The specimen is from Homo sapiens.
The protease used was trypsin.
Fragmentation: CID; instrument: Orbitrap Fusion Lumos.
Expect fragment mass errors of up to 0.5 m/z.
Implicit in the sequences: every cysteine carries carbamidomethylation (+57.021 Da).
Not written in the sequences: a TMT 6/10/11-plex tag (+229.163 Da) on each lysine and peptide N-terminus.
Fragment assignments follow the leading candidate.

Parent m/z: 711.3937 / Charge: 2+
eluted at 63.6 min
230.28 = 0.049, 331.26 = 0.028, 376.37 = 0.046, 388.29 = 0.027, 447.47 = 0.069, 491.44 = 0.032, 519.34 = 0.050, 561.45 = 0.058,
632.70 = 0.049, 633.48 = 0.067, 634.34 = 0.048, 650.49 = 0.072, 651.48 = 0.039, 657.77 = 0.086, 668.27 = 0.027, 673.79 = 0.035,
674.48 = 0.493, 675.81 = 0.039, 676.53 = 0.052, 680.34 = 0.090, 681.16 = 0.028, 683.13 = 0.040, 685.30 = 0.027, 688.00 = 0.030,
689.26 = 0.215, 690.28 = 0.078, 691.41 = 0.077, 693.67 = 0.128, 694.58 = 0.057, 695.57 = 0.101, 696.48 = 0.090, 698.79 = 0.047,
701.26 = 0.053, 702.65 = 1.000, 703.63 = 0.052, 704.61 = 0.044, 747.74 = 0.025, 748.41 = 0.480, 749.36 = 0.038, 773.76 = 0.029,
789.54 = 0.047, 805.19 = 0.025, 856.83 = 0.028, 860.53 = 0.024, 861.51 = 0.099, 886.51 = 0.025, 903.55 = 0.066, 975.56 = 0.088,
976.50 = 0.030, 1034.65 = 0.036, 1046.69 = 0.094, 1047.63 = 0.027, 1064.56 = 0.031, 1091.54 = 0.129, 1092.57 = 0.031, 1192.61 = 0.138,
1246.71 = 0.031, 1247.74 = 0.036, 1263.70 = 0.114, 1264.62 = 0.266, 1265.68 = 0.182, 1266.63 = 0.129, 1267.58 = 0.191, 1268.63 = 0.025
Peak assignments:
  331.26 b1
  376.37 y1
  388.29 b2
  447.47 y2
  491.44 a3
  519.34 b3
  561.45 y3
  633.48 b4
  674.48 y4
  702.65 prec-H2O++
  748.41 b5
  749.36 b5 M+1
  789.54 y5
  861.51 b6
  886.51 y6-NH3
  903.55 y6
  975.56 b7
  976.50 b7 M+1
  1034.65 y7
  1046.69 b8
  1047.63 b8 M+1
  1091.54 y8
  1092.57 y8 M+1
Call: TGMNDLNAK, secure, 99%
Mods: only the fixed ones | Molecular formula: C54[13C]8H106N14[15N]2O19S | Calculated mass: 1420.7750 Da | Precursor error: -1.5 ppm | Explained intensity: 51% | Bonds covered: 8 of 8 | Measured neutral mass: 1420.773 Da | Order not fixed by the main ion series: none